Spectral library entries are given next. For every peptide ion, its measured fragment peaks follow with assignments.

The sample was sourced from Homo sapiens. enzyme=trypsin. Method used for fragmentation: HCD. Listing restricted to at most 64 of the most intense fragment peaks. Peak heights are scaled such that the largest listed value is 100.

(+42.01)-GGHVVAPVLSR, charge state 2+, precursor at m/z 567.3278
- Mz 110.072 Int 26 = imm. H
- Mz 120.082 Int 4
- Mz 129.103 Int 4
- Mz 130.087 Int 2
- Mz 147.113 Int 2
- Mz 158.093 Int 2 = y1-NH3
- Mz 167.094 Int 8 = int GH-CO
- Mz 169.135 Int 5 = int PV-CO
- Mz 175.120 Int 10 = y1
- Mz 187.145 Int 1
- Mz 195.090 Int 3 = int GH
- Mz 197.130 Int 6 = int PV
- Mz 199.182 Int 2
- Mz 201.125 Int 2 = int LS
- Mz 209.141 Int 3 = int HV-CO
- Mz 215.141 Int 1
- Mz 237.136 Int 2 = int HV
- Mz 245.125 Int 1 = y2-NH3
- Mz 248.116 Int 6
- Mz 260.198 Int 3
- Mz 262.153 Int 3 = y2
- Mz 266.127 Int 41 = a3
- Mz 268.168 Int 2 = int VAP
- Mz 276.111 Int 4 = b3-H2O
- Mz 286.124 Int 2
- Mz 294.122 Int 100 = b3
- Mz 310.215 Int 5 = int PVL
- Mz 318.193 Int 1
- Mz 320.126 Int 2
- Mz 345.158 Int 1
- Mz 347.186 Int 1
- Mz 358.212 Int 3 = y3-NH3
- Mz 365.195 Int 15 = a4
- Mz 367.237 Int 2 = int VVAP
- Mz 375.181 Int 2 = b4-H2O
- Mz 375.238 Int 2 = y3
- Mz 381.252 Int 1 = int APVL
- Mz 393.191 Int 42 = b4
- Mz 464.263 Int 2 = a5
- Mz 480.323 Int 1
- Mz 492.260 Int 13 = b5
- Mz 511.329 Int 2
- Mz 515.334 Int 2
- Mz 553.346 Int 2 = y5-H2O
- Mz 554.334 Int 6 = y5-NH3
- Mz 563.298 Int 6 = b6
- Mz 571.360 Int 25 = y5
- Mz 624.389 Int 1 = y6-H2O
- Mz 625.378 Int 2
- Mz 642.397 Int 38 = y6
- Mz 644.382 Int 5
- Mz 660.432 Int 2
- Mz 723.455 Int 3 = y7-H2O
- Mz 724.438 Int 3 = y7-NH3
- Mz 741.467 Int 89 = y7
- Mz 743.462 Int 6
- Mz 786.395 Int 3
- Mz 822.511 Int 2
- Mz 840.536 Int 35 = y8
- Mz 871.508 Int 2
Confidence: 0.99

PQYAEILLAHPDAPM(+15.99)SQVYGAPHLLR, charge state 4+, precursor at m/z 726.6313
- Mz 110.072 Int 19 = imm. H
- Mz 115.087 Int 16
- Mz 129.103 Int 4
- Mz 136.077 Int 32 = imm. Y
- Mz 175.120 Int 18 = y1
- Mz 181.098 Int 4
- Mz 186.124 Int 4
- Mz 198.125 Int 4 = a2
- Mz 213.089 Int 4 = int PD
- Mz 216.099 Int 16 = int SQ
- Mz 221.093 Int 7 = int YG
- Mz 226.120 Int 60 = b2
- Mz 235.121 Int 22 = int HP
- Mz 235.143 Int 3
- Mz 245.097 Int 21 = int PM(+15.99)
- Mz 281.053 Int 3
- Mz 284.127 Int 6 = int PDA
- Mz 288.204 Int 6 = y2
- Mz 315.044 Int 3
- Mz 318.204 Int 6 = y5^2+
- Mz 331.147 Int 6
- Mz 332.134 Int 4
- Mz 355.072 Int 4
- Mz 364.150 Int 5 = int YAE
- Mz 389.141 Int 4
- Mz 389.184 Int 27 = b3
- Mz 401.290 Int 7 = y3
- Mz 420.857 Int 3
- Mz 421.187 Int 4 = int AHPD
- Mz 464.231 Int 4
- Mz 477.236 Int 5 = int YAEI
- Mz 505.233 Int 4
- Mz 521.255 Int 6
- Mz 523.252 Int 24
- Mz 528.219 Int 4 = int PDAPM(+15.99)
- Mz 538.352 Int 14 = y4
- Mz 548.352 Int 4
- Mz 584.273 Int 5
- Mz 589.265 Int 20 = b5
- Mz 605.309 Int 7
- Mz 622.325 Int 6
- Mz 635.403 Int 78 = y5
- Mz 685.337 Int 4
- Mz 702.354 Int 18 = b6
- Mz 706.441 Int 15 = y6
- Mz 710.370 Int 31 = b13^2+
- Mz 735.409 Int 18
- Mz 737.408 Int 5
- Mz 763.461 Int 100 = y7
- Mz 765.462 Int 5
- Mz 815.430 Int 5 = b7
- Mz 832.488 Int 4
- Mz 847.513 Int 6
- Mz 848.489 Int 14
- Mz 849.493 Int 15
- Mz 911.510 Int 6
- Mz 926.526 Int 96 = y8
- Mz 949.571 Int 6
- Mz 960.528 Int 4
- Mz 1025.594 Int 37 = y9
- Mz 1027.587 Int 4
- Mz 1031.540 Int 5
- Mz 1136.621 Int 14 = b10
- Mz 1240.684 Int 6 = y11
Confidence: 0.99

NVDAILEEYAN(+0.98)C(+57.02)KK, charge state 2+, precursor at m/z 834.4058
- Mz 127.087 Int 14
- Mz 129.103 Int 17 = y1-H2O
- Mz 130.087 Int 6 = y1-NH3
- Mz 141.103 Int 13
- Mz 147.114 Int 9 = y1
- Mz 169.098 Int 9
- Mz 186.125 Int 100 = a2
- Mz 197.094 Int 17 = b2-NH3
- Mz 213.299 Int 8
- Mz 214.120 Int 96 = b2
- Mz 215.104 Int 9 = int VD
- Mz 232.754 Int 8
- Mz 300.156 Int 11 = int DAI
- Mz 311.137 Int 13 = b3-H2O
- Mz 329.147 Int 64 = b3
- Mz 383.158 Int 12 = b4-NH3
- Mz 400.186 Int 70 = b4
- Mz 414.199 Int 15
- Mz 484.552 Int 12
- Mz 621.310 Int 15 = y5
- Mz 784.374 Int 15 = y6
- Mz 967.431 Int 12
- Mz 1015.686 Int 16
- Mz 1042.464 Int 45 = y8
- Mz 1155.542 Int 75 = y9
- Mz 1269.631 Int 14
Confidence: 0.99